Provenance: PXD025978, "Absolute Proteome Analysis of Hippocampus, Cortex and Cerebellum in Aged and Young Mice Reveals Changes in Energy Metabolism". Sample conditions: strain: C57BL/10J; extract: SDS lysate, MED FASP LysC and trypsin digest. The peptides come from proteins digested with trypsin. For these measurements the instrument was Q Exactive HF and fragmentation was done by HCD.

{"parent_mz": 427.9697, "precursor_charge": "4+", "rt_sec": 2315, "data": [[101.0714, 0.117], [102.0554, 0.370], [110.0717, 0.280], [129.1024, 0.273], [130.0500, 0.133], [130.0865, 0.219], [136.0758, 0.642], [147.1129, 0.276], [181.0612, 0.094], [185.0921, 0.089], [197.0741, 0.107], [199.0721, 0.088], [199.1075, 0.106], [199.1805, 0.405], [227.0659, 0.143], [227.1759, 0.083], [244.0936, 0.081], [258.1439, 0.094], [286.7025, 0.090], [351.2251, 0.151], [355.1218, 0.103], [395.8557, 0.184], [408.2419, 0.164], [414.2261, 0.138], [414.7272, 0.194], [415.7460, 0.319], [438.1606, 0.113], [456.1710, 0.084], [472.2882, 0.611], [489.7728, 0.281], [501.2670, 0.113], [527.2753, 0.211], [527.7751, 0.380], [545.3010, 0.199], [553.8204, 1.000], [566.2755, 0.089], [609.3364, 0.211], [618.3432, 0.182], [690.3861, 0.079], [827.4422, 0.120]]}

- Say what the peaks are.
  - 101.0714: immonium Q
- 102.0554: a1
- 129.1024: y1-H2O
- 130.0865: y1-NH3
- 136.0758: immonium Y
- 147.1129: y1
- 227.0659: b2-H2O
- 244.0936: DQ internal
- 286.7025: y4 2+
- 351.2251: y5 2+
- 355.1218: b3-H2O
- 415.7460: y6 2+
- 456.1710: b4-H2O
- 472.2882: y7 2+
- 527.2753: y12 3+
- 545.3010: y8-NH3 2+
- 553.8204: y8 2+
- 609.3364: y9-H2O 2+
- 618.3432: y9 2+

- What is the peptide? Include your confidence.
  {"EDQTEYLEERRIK": "99%"}

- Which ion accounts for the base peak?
  The peak at m/z 553.8204 is y8 2+: the last 8 residues (YLEERRIK), charge 2+.

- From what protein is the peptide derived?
  Heat shock protein HSP 90-alpha (Hsp90aa1, P07901), residues 192 to 204.